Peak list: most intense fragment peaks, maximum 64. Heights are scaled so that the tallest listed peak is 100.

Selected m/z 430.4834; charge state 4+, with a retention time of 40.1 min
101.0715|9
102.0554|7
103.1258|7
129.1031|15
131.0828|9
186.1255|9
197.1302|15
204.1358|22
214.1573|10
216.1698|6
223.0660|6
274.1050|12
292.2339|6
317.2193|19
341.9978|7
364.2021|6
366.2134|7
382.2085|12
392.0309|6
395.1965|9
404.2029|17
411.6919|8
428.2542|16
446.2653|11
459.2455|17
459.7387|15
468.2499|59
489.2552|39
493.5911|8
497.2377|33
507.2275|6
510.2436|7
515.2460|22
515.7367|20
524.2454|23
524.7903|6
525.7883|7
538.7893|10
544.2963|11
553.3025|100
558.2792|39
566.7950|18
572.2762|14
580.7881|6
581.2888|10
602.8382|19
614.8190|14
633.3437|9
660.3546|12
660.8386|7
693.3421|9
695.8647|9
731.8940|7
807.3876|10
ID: QLSADVGIPAGLIELGK + a calcium ion in place of two protons (+37.947 Da) (site open) - 90%
Measured neutral mass: 1717.904 Da
Annotation: 101.0715: a1, 129.1031: y1-H2O, 186.1255: y2-H2O, 204.1358: y2, 214.1573: a2, 274.1050: internal SAD, 317.2193: y3, 382.2085: b4-H2O, 459.2455: y9-H2O++, 459.7387: y9-NH3++, 468.2499: y9++, 497.2377: b5-H2O, 515.2460: b5, 524.7903: y10++, 544.2963: y11-H2O++, 553.3025: y11++, 602.8382: y12++, 660.3546: y13++, 693.3421: y6-NH3, 695.8647: y14++

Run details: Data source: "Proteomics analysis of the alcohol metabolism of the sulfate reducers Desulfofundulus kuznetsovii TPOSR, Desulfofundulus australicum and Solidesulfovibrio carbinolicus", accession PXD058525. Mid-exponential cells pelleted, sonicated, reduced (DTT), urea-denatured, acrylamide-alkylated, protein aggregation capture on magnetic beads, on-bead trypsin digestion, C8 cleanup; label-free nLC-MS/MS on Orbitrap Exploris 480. Recorded for this sample: material: cells; genotype: wild type; treatment: electron donor: methanol; dose: 20 mM; medium: sulfate basal medium with cobalt and vitamin B12; time: mid-exponential phase. Cleaved with trypsin. Setup: Orbitrap Exploris 480, HCD.